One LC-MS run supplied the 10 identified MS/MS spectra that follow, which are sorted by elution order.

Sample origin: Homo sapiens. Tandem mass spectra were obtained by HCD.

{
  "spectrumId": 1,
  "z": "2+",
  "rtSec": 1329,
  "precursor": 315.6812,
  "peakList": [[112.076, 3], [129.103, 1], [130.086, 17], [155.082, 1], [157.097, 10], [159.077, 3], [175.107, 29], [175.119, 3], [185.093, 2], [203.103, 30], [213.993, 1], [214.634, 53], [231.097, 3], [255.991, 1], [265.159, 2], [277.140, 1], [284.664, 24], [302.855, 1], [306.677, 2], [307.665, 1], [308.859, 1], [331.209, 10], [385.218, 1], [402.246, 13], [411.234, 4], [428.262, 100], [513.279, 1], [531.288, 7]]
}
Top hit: TTPGVR, 0.95
Mods: none; Calculated mass: 629.3497 Da
Fragment ions: 129.103 int. GV-CO, 155.082 int. PG, 157.097 int. GV, 175.107 a2, 175.119 y1, 185.093 b2-H2O, 203.103 b2, 214.634 y4 2+, 265.159 y5 2+, 306.677 precursor-H2O 2+, 331.209 y3, 411.234 y4-NH3, 428.262 y4

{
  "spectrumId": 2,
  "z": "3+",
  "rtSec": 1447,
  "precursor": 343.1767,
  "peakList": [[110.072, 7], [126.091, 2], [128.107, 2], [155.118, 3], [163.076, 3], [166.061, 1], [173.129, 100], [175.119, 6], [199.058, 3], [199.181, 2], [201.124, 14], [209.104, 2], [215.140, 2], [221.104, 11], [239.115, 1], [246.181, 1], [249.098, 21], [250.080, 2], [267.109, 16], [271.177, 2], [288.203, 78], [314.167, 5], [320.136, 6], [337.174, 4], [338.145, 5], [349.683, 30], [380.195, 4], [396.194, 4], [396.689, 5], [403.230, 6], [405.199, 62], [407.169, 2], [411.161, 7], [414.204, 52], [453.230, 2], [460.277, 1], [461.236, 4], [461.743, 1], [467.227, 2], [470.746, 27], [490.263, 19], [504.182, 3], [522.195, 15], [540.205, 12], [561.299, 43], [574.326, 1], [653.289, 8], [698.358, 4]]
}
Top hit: SLEHASDLR, 0.99
Mods: none; Calculated mass: 1026.5094 Da; Protein: Rabenosyn-5 (RBSN, Q9H1K0)
Fragment ions: 110.072 Imm-H, 173.129 a2, 175.119 y1, 201.124 b2, 209.104 int. HA, 239.115 int. EH-CO, 249.098 int. EH-H2O, 267.109 int. EH, 271.177 y2-NH3, 288.203 y2, 314.167 y8 3+, 320.136 int. EHA-H2O, 337.174 precursor-H2O 3+, 338.145 int. EHA, 349.683 y6 2+, 380.195 int. LEH, 403.230 y3, 405.199 y7-H2O 2+, 411.161 int. HASD, 414.204 y7 2+, 461.743 y8-H2O 2+, 467.227 b4, 470.746 y8 2+, 490.263 y4, 561.299 y5, 698.358 y6

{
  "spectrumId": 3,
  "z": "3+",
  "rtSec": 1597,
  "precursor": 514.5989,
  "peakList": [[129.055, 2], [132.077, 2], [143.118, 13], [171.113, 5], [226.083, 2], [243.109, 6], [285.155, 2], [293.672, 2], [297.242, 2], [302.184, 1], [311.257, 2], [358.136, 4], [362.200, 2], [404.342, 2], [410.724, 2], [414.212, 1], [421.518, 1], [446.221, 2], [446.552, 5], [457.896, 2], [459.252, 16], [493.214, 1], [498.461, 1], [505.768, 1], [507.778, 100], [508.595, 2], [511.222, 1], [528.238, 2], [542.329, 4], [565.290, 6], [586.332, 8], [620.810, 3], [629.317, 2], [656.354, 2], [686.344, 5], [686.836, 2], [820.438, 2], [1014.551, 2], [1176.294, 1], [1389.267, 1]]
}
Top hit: GLNQDPPPHPSNLR, 0.99
Mods: none; Calculated mass: 1540.7746 Da; Protein: Rabenosyn-5 (RBSN, Q9H1K0)
Fragment ions: 143.118 a2, 171.113 b2, 243.109 int. NQ, 285.155 b3, 293.672 y5 2+, 358.136 int. NQD, 362.200 y6 2+, 410.724 y7 2+, 457.896 y12 3+, 459.252 y8 2+, 507.778 y9 2+, 508.595 precursor-H2O 3+, 511.222 b5-NH3, 528.238 b5, 565.290 y10 2+, 586.332 y5, 620.810 y11-NH3 2+, 629.317 y11 2+, 686.344 y12 2+, 820.438 y7, 1014.551 y9

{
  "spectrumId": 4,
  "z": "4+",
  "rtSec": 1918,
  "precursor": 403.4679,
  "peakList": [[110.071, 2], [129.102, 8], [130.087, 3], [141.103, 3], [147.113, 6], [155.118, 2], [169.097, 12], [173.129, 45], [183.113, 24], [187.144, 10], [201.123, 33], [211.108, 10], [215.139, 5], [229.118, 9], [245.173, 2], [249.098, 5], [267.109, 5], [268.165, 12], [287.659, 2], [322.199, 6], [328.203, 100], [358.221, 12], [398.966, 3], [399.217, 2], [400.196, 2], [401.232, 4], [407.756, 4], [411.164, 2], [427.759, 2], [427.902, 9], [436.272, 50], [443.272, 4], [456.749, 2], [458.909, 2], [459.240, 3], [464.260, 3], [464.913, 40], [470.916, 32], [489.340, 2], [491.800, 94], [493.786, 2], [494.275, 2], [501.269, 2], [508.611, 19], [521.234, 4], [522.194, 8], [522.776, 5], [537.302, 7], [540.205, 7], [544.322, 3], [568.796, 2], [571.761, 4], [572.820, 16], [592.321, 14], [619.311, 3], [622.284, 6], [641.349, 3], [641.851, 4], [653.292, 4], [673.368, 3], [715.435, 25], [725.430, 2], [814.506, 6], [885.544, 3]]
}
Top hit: SLEHASDLRVEVQK, 0.99
Mods: none; Calculated mass: 1609.8424 Da; Protein: Rabenosyn-5 (RBSN, Q9H1K0)
Fragment ions: 110.071 Imm-H, 129.102 y1-H2O, 130.087 y1-NH3, 147.113 y1, 173.129 a2, 183.113 b2-H2O, 201.123 b2, 398.966 precursor-H2O 4+, 399.217 precursor-H2O 4+ iso1, 411.164 int. HASD, 427.759 y7-NH3 2+, 427.902 y11 3+, 436.272 y7 2+, 470.916 y12 3+, 493.786 y8 2+, 508.611 y13 3+, 537.302 y9 2+, 572.820 y10 2+, 619.311 b11 2+, 641.349 y11 2+, 641.851 y11 2+ iso1

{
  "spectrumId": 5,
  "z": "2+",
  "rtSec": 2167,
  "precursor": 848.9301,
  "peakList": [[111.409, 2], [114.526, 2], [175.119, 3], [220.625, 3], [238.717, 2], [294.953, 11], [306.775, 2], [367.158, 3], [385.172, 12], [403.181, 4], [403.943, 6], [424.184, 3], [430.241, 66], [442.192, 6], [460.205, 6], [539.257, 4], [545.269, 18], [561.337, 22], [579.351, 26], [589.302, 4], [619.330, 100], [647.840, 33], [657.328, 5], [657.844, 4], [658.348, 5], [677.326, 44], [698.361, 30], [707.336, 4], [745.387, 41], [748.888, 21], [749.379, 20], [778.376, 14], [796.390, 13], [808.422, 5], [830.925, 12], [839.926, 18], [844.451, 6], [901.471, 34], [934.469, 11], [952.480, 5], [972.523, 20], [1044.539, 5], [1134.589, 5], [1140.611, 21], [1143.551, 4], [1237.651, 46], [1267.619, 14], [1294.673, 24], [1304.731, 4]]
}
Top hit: EATTGPPAAGVSLDPSAR, 0.99
Mods: none; Calculated mass: 1695.8428 Da; Protein: Rabenosyn-5 (RBSN, Q9H1K0)
Fragment ions: 175.119 y1, 385.172 b4-H2O, 403.181 b4, 430.241 y4, 442.192 b5-H2O, 460.205 b5, 545.269 y5, 619.330 y13 2+, 647.840 y14 2+, 658.348 y6, 698.361 y15 2+, 707.336 b8-H2O, 745.387 y7, 748.888 y16 2+, 778.376 b9-H2O, 796.390 b9, 839.926 precursor-H2O 2+, 844.451 y8, 901.471 y9, 934.469 b11-H2O, 952.480 b11, 972.523 y10, 1134.589 b13-H2O, 1140.611 y12, 1237.651 y13, 1267.619 b14, 1294.673 y14

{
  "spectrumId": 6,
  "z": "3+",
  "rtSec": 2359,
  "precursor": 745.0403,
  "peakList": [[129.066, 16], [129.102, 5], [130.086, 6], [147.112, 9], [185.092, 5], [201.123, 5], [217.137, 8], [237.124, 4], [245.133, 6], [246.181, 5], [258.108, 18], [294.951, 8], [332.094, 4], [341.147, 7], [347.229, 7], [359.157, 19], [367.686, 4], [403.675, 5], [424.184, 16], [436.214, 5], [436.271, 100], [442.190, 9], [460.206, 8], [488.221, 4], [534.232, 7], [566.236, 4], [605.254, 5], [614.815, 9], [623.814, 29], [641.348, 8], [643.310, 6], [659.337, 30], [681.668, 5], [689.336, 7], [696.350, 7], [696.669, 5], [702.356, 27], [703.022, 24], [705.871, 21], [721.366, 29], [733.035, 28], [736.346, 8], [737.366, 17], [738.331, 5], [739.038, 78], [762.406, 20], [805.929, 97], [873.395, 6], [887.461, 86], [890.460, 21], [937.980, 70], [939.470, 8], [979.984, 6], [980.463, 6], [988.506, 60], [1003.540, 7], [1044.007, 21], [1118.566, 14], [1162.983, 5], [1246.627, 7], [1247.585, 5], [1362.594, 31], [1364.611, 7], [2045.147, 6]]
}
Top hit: AGETTYSLEHASDLRVEVQK, 0.99
Mods: none; Calculated mass: 2232.1022 Da; Protein: Rabenosyn-5 (RBSN, Q9H1K0)
Fragment ions: 129.066 b2, 129.102 y1-H2O, 130.086 y1-NH3, 147.112 y1, 201.123 int. SL, 258.108 b3, 341.147 b4-H2O, 359.157 b4, 436.271 y7 2+, 442.190 b5-H2O, 460.206 b5, 605.254 b6-H2O, 641.348 y11 2+, 659.337 y17 3+, 702.356 y18 3+, 705.871 y12 2+, 721.366 y19 3+, 738.331 b14 2+, 739.038 precursor-H2O 3+, 762.406 y13 2+, 805.929 y14 2+, 887.461 y15 2+, 937.980 y16 2+, 979.984 b18 2+, 988.506 y17 2+, 1044.007 b19 2+, 1362.594 b13

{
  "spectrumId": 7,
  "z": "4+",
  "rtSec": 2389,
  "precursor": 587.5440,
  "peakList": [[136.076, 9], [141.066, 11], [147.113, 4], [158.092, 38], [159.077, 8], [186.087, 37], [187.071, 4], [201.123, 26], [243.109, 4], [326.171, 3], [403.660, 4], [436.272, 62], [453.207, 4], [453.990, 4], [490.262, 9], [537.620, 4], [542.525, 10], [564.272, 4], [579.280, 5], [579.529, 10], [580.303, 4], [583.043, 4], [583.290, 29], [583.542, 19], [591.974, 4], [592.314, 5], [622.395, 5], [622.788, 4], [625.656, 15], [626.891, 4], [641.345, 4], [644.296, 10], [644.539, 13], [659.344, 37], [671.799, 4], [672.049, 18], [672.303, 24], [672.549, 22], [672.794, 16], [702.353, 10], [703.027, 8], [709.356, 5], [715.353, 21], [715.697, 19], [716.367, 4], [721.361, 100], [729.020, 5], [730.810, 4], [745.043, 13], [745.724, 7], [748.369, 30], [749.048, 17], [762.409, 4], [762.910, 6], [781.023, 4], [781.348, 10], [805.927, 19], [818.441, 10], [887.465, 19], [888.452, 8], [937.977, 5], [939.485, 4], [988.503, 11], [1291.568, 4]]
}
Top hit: NAGETTYSLEHASDLRVEVQK, 0.99
Mods: none; Calculated mass: 2346.1452 Da; Protein: Rabenosyn-5 (RBSN, Q9H1K0)
Fragment ions: 136.076 Imm-Y, 141.066 int. AS-H2O, 147.113 y1, 158.092 a2, 159.077 int. AS, 186.087 b2, 187.071 int. GE, 201.123 int. SL, 243.109 b3, 436.272 y7 2+, 537.620 y14 3+, 583.043 precursor-H2O 4+, 583.290 precursor-NH3 4+, 583.542 precursor-NH3 4+ iso1, 591.974 y15 3+, 592.314 y15 3+ iso1, 625.656 y16 3+, 641.345 y11 2+, 659.344 y17 3+, 672.303 b13-H2O 2+, 672.794 b13-NH3 2+, 702.353 y18 3+, 721.361 y19 3+, 745.043 y20 3+, 762.409 y13 2+, 762.910 y13 2+ iso1, 805.927 y14 2+, 887.465 y15 2+, 937.977 y16 2+, 988.503 y17 2+

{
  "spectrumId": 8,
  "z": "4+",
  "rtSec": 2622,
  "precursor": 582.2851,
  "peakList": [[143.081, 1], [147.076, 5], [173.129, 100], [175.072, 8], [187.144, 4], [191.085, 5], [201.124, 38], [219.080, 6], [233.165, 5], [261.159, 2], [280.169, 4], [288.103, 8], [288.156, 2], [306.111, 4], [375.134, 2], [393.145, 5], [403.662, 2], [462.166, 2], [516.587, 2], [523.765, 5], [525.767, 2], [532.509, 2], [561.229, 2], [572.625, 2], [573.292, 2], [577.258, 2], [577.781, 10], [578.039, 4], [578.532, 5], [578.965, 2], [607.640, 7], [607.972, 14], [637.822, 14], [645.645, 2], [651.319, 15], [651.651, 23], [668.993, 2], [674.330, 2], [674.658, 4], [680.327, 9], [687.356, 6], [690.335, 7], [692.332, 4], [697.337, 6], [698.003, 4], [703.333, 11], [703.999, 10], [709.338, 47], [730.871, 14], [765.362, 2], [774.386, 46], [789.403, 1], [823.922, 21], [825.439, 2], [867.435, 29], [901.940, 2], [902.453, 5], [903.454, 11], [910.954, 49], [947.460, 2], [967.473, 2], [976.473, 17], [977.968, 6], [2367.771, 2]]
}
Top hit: SISSMSSVSSVLDEKDDDRIR, 0.99
Mods: none; Calculated mass: 2325.1118 Da; Protein: Rabenosyn-5 (RBSN, Q9H1K0)
Fragment ions: 147.076 int. SS-CO, 173.129 a2, 175.072 int. SS, 191.085 int. SM-CO, 201.124 b2, 219.080 int. SM, 280.169 y4 2+, 288.103 int. SSM-H2O, 288.156 b3, 306.111 int. SSM, 393.145 int. SSMS, 523.765 y8 2+, 577.781 precursor-H2O 4+, 607.640 y16 3+, 607.972 y16 3+ iso1, 637.822 y10 2+, 651.319 y17 3+, 651.651 y17 3+ iso1, 680.327 y18 3+, 687.356 y11 2+, 709.338 y19 3+, 730.871 y12 2+, 774.386 y13 2+, 823.922 y14 2+, 867.435 y15 2+, 901.940 y16-H2O 2+, 910.954 y16 2+, 967.473 y17-H2O 2+, 976.473 y17 2+

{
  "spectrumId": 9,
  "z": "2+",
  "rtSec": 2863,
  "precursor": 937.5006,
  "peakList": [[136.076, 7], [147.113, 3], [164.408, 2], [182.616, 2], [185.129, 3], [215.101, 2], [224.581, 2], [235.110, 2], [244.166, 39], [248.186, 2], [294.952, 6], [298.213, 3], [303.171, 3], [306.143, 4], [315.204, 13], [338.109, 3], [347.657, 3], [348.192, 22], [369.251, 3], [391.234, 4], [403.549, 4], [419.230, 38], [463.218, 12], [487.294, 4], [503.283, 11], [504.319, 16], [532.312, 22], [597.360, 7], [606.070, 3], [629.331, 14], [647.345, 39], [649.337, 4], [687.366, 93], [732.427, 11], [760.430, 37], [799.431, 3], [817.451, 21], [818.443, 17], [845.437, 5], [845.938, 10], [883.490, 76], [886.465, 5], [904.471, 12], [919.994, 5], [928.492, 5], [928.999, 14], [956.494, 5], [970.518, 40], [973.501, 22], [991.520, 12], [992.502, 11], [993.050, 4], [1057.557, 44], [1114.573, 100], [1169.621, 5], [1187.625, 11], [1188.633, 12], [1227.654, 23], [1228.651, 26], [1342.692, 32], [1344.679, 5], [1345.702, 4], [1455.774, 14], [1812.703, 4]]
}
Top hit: LAYALDLGSSPVPSSTAPK, 0.99
Mods: none; Calculated mass: 1872.9833 Da; Protein: Rabenosyn-5 (RBSN, Q9H1K0)
Fragment ions: 136.076 Imm-Y, 147.113 y1, 185.129 b2, 235.110 int. AY, 244.166 y2, 306.143 int. AYA, 315.204 y3, 348.192 b3, 391.234 a4, 419.230 b4, 463.218 int. YALD, 503.283 y5, 504.319 a5, 532.312 b5, 629.331 b6-H2O, 647.345 b6, 687.366 y7, 732.427 a7, 760.430 b7, 799.431 b8-H2O, 817.451 b8, 845.437 y17 2+, 883.490 y9, 886.465 b9-H2O, 904.471 b9, 928.492 precursor-H2O 2+, 928.999 precursor-NH3 2+, 970.518 y10, 973.501 b10-H2O, 991.520 b10, 1057.557 y11, 1114.573 y12, 1169.621 b12-H2O, 1187.625 b12, 1188.633 b12 iso1, 1227.654 y13, 1228.651 y13 iso1, 1342.692 y14, 1455.774 y15

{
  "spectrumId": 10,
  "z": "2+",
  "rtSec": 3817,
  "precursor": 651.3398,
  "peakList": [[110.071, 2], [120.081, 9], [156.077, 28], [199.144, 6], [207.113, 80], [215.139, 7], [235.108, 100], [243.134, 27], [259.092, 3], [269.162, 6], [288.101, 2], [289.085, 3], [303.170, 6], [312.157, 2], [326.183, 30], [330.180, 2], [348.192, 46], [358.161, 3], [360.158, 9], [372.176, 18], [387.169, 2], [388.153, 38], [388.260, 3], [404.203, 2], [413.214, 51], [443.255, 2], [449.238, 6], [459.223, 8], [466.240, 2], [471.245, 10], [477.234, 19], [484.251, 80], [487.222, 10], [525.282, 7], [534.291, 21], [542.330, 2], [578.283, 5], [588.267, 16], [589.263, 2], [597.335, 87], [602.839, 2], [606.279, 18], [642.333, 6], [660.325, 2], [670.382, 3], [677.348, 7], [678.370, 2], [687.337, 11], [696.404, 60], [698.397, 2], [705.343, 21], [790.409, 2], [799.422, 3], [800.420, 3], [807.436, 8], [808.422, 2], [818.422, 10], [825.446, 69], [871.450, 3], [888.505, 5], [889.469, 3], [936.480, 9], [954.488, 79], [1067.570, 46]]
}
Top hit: SFLEEVLASGLH, 0.99
Mods: none; Calculated mass: 1300.6663 Da; Protein: Vacuolar protein sorting-associated protein 45 (VPS45, Q9NRW7)
Fragment ions: 110.071 Imm-H, 120.081 Imm-F, 156.077 y1, 207.113 a2, 215.139 int. LE-CO, 235.108 b2, 243.134 int. LE, 259.092 int. EE, 269.162 y2, 326.183 y3, 330.180 b3-H2O, 348.192 b3, 358.161 int. EEV, 372.176 int. LEE, 413.214 y4, 449.238 a4, 459.223 b4-H2O, 466.240 y5-H2O, 471.245 int. LEEV, 477.234 b4, 484.251 y5, 525.282 y10-H2O 2+, 534.291 y10 2+, 578.283 a5, 588.267 b5-H2O, 597.335 y6, 606.279 b5, 642.333 precursor-H2O 2+, 677.348 a6, 687.337 b6-H2O, 696.404 y7, 705.343 b6, 800.420 b7-H2O, 807.436 y8-H2O, 818.422 b7, 825.446 y8, 871.450 b8-H2O, 889.469 b8, 936.480 y9-H2O, 954.488 y9, 1067.570 y10